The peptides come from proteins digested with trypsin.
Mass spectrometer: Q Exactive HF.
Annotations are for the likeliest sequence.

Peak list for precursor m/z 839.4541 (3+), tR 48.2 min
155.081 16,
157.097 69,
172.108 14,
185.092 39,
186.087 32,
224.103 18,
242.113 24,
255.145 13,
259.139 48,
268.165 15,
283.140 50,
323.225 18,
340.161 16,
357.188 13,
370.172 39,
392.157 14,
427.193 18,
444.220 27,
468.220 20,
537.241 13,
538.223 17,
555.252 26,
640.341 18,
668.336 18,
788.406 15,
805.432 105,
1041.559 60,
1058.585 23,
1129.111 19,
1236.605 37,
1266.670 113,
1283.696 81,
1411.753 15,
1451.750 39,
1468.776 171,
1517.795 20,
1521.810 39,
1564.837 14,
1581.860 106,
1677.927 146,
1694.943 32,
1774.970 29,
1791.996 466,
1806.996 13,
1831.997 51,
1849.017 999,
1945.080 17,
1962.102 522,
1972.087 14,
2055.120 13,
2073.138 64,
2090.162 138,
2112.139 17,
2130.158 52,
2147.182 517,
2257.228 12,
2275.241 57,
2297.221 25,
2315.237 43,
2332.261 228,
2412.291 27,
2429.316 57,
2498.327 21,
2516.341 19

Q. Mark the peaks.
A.
ion	m/z
y8	805.432
y10 +PR	1058.585
y12 +PQ	1283.696
y13 +Q	1411.753
y14 +G	1468.776
y15 +L	1581.860
y16 +L	1694.943
y17 +P	1791.996
y18 +G	1849.017
y19 +L	1962.102
y20 +Q	2090.162
y21 +G	2147.182
y22 +Q	2275.241
y23 +G	2332.261
y24 +P	2429.316
b2 +SP	185.092
b3 +G	242.113
b4 +Q	370.172
b5 +G	427.193
b6 +Q	555.252
b7 +L	668.336
y2-17	255.145
y8-17	788.406
y10-17	1041.559
y12-17	1266.670
y14-17	1451.750
y15-17	1564.837
y16-17	1677.927
y17-17	1774.970
y18-17	1831.997
y19-17	1945.080
y20-17	2073.138
y21-17	2130.158
y23-17	2315.237
y24-17	2412.291
b3-18	224.103
b6-18	537.241
b6-17	538.223
a2	157.097
a7	640.341
prec	2516.341
int. PG	155.081
int. GQ	186.087
int. LGP	268.165
int. PGQ	283.140
int. PGQG	340.161
int. PGQGQ	468.220

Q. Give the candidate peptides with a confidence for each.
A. SPGQGQLGPLLGQPQPRPPPQGGPR (secure, 99%)

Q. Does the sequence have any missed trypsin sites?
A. Zero missed sites.